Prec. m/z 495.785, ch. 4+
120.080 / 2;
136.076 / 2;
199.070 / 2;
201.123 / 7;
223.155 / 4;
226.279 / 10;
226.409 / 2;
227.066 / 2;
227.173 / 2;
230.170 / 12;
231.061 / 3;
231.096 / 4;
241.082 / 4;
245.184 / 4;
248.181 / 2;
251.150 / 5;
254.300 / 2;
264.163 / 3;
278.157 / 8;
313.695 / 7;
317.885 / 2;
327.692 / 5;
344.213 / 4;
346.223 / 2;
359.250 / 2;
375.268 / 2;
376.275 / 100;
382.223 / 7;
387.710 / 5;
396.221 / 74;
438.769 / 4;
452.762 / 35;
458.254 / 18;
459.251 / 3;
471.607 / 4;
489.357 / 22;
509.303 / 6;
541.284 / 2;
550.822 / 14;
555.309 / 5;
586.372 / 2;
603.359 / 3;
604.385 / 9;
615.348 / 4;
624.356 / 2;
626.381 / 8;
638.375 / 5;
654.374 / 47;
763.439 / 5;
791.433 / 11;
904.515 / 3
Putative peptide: [+229.1629]-NNPVHLITEEDLK[+229.1629]
Confidence in the match: 0.99
Close rivals: nothing close
PTMs: a TMT 6/10/11-plex tag on the N-terminus and a TMT 6/10/11-plex tag on K13 | Chemical formula: C82[13C]8H148N20[15N]2O27 | Share of listed intensity explained: 81% | Bond coverage: 11 of 12 | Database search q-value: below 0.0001 | From protein: E3 UFM1-protein ligase 1 (UFL1, O94874) | Organism: Homo sapiens
Peak assignments:
120.080 / 2 ?;
136.076 / 2 ?;
199.070 / 2 ?;
201.123 / 7 ?;
223.155 / 4 HL-CO internal;
226.279 / 10 ?;
226.409 / 2 ?;
227.066 / 2 ?;
227.173 / 2 LI internal;
230.170 / 12 cleaved tag;
231.061 / 3 ?;
231.096 / 4 TE internal;
241.082 / 4 ?;
245.184 / 4 y2^2;
248.181 / 2 ?;
251.150 / 5 HL internal;
254.300 / 2 ?;
264.163 / 3 ?;
278.157 / 8 ?;
313.695 / 7 ?;
317.885 / 2 ?;
327.692 / 5 ?;
344.213 / 4 b1;
346.223 / 2 ?;
359.250 / 2 y1-NH3;
375.268 / 2 ?;
376.275 / 100 y1;
382.223 / 7 ?;
387.710 / 5 b5-NH3^2;
396.221 / 74 b5^2;
438.769 / 4 ?;
452.762 / 35 b6^2;
458.254 / 18 b2;
459.251 / 3 ?;
471.607 / 4 ?;
489.357 / 22 y2;
509.303 / 6 b7^2;
541.284 / 2 ?;
550.822 / 14 b8-H2O^2;
555.309 / 5 b3;
586.372 / 2 y3-H2O;
603.359 / 3 ?;
604.385 / 9 y3;
615.348 / 4 b9-H2O^2;
624.356 / 2 b9^2;
626.381 / 8 a4;
638.375 / 5 ?;
654.374 / 47 b4;
763.439 / 5 a5;
791.433 / 11 b5;
904.515 / 3 b6

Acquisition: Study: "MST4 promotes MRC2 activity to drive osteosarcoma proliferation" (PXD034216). Sampled organism(s): Homo sapiens. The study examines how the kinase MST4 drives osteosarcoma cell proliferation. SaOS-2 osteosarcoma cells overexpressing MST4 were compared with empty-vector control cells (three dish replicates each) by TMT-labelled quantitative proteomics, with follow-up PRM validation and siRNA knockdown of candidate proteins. The sample: strain: SaOS-2; material: osteosarcoma cells; tmt mix: MST4 overexpression and empty vector control, three replicates each. The proteins had been digested by trypsin. Fragmentation was carried out by HCD, with Orbitrap Fusion as the instrument.